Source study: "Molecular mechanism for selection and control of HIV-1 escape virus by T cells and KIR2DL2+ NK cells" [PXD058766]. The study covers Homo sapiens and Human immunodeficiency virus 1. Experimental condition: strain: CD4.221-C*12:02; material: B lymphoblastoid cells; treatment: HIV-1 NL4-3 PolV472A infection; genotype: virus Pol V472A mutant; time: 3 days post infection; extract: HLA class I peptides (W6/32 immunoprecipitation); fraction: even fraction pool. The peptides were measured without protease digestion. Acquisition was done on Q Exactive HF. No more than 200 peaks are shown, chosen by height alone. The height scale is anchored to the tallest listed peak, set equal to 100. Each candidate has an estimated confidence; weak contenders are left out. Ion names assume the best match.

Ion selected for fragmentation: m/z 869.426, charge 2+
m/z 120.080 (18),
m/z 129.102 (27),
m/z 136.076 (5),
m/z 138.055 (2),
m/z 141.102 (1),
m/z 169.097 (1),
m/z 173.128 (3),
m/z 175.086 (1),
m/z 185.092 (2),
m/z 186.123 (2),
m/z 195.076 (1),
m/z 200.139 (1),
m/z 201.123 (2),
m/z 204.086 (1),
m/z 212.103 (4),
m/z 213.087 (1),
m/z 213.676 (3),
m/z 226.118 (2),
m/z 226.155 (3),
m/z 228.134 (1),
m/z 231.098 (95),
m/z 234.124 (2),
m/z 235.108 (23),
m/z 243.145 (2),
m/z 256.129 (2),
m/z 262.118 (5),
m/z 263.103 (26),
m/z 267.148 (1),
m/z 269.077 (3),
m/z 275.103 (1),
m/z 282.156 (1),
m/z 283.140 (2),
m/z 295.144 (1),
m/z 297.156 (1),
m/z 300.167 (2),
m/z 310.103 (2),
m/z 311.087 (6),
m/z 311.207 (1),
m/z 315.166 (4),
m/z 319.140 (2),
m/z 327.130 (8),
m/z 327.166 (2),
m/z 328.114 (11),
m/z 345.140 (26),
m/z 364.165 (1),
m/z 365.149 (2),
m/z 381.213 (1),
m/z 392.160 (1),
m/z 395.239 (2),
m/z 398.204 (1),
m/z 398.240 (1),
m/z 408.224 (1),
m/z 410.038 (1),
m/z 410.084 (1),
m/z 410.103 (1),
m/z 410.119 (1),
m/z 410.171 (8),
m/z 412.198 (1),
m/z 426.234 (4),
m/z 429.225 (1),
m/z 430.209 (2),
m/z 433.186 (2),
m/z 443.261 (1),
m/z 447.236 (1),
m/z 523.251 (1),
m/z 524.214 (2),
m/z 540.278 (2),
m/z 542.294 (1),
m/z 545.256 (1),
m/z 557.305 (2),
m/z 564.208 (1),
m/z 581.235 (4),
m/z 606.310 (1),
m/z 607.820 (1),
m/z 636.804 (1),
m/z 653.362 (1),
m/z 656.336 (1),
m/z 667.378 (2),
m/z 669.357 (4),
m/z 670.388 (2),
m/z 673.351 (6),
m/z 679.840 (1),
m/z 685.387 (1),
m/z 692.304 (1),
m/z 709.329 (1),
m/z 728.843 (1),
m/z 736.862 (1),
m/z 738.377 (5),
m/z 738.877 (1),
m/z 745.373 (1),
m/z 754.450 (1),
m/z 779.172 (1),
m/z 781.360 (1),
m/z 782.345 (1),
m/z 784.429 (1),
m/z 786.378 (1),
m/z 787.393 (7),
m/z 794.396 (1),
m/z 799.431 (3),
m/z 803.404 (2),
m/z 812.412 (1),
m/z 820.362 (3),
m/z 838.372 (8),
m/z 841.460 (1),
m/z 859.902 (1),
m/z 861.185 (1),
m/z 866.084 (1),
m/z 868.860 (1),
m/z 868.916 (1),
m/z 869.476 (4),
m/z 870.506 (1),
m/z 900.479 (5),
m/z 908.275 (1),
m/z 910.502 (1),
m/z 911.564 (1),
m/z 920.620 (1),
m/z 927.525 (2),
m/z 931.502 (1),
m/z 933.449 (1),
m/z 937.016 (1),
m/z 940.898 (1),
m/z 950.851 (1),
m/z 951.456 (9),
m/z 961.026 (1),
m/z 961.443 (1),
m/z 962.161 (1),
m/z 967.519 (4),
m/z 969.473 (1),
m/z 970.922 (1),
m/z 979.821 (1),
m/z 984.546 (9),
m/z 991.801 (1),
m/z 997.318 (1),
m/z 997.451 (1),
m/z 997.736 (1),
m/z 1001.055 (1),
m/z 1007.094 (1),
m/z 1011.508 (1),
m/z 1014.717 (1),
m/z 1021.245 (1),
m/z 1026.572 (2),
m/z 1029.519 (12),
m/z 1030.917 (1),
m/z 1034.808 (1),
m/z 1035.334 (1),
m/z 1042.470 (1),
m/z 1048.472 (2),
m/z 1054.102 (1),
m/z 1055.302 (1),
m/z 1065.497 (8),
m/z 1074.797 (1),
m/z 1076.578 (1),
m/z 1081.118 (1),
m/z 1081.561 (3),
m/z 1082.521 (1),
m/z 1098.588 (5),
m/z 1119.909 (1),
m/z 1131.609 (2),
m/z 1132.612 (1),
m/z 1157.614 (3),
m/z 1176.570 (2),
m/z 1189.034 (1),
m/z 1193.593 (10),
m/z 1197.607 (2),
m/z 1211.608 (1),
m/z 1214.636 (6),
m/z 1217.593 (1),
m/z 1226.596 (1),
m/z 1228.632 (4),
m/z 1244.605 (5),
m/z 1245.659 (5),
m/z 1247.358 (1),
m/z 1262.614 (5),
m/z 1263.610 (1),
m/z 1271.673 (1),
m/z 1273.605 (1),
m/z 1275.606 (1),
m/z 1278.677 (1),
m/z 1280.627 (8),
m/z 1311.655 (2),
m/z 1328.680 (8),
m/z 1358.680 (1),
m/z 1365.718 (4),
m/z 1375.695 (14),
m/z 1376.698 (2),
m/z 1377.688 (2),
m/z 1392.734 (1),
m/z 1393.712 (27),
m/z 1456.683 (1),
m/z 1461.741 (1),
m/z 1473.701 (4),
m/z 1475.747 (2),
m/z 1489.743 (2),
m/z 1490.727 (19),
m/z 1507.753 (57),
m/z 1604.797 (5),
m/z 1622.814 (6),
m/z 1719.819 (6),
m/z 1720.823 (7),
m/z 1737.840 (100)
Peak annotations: 231.098 is y2+ +PD; 345.140 is y3+ +N; 545.256 is y5+ +SI; 673.351 is y6+ +K; 787.393 is y7+ +N; 900.479 is y8+ +L; 1029.519 is y9+ +E; 1157.614 is y10+ +K; 1214.636 is y11+ +G; 607.820 is y11++; 1328.680 is y12+ +N; 1475.747 is y13+ +F; 738.377 is y13++; 1622.814 is y14+ +F; 263.103 is b2+ +DF; 410.171 is b3+ +F; 524.214 is b4+ +N; 581.235 is b5+ +G; 709.329 is b6+ +K; 838.372 is b7+ +E; 951.456 is b8+ +L; 1065.497 is b9+ +N; 1193.593 is b10+ +K; 1280.627 is b11+ +S; 1393.712 is b12+ +I; 1507.753 is b13+ +N; 1604.797 is b14+ +P; 213.087 is y2-H2O+; 327.130 is y3-H2O+; 328.114 is y3-NH3+; 1011.508 is y9-H2O+; 1197.607 is y11-NH3+; 1311.655 is y12-NH3+; 803.404 is y14-NH3++; 392.160 is b3-H2O+; 564.208 is b5-NH3+; 692.304 is b6-NH3+; 820.362 is b7-H2O+; 933.449 is b8-H2O+; 1048.472 is b9-NH3+; 1176.570 is b10-NH3+; 1262.614 is b11-H2O+; 1375.695 is b12-H2O+; 1489.743 is b13-H2O+; 1490.727 is b13-NH3+; 745.373 is b13-H2O++; 794.396 is b14-NH3++; 235.108 is a2+; 1365.718 is a12+; 1737.840 is precursor+; 173.128 is int(SI-CO); 186.123 is int(GK); 200.139 is int(LN-CO); 201.123 is int(SI); 212.103 is int(NP); 228.134 is int(LN); 234.124 is int(FN-CO); 243.145 is int(NK); 262.118 is int(FN); 267.148 is int(FF-CO); 295.144 is int(FF); 297.156 is int(GKE-H2O); 300.167 is int(NGK); 315.166 is int(GKE); 319.140 is int(FNG); 443.261 is int(LNKS); 447.236 is int(FNGK); 120.080 is imm(F); 738.877 is y13++ 13C; 1263.610 is b11-H2O+ 13C; 1376.698 is b12-H2O+ 13C
Peptide: DFFNGKELNKSINPD - 0.99
Modified residues: none; Chemical formula: C77H116N20O26; Cleavages seen: 14 of 14; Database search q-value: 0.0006